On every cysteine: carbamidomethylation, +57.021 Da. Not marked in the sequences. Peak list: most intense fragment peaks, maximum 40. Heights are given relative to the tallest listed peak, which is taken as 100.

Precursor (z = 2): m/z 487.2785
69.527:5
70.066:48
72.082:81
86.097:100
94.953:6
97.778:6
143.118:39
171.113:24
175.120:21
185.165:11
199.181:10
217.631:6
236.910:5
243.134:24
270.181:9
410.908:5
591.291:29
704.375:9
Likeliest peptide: GIVIGLMDR (0.98)
Formula: C42H76N12O12S
Mass error: -0.2 ppm
Intensity explained: 71%
Protein: Vacuolar protein sorting-associated protein 35 (SMACR_01064, A0A8S8ZM29)
Organism: Sordaria macrospora
Residues the ladder does not order: G1-I2, G5-D8
Assigned peaks: 175.12 [y1] | 591.29 [y5] | 704.38 [y6] | 171.11 [b2] | 270.18 [b3] | 143.12 [a2] | 72.08 [imm V] | 86.10 [imm L/I]

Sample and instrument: Organism(s): Sordaria macrospora. Sample conditions: material: mycelium, biotin affinity-enriched proteins; medium: Biomalt maize medium. Digestion: trypsin. Tandem mass spectra were obtained on Q Exactive HF. Fragment m/z values are singly charged equivalents where a charge could be assigned, and as recorded otherwise.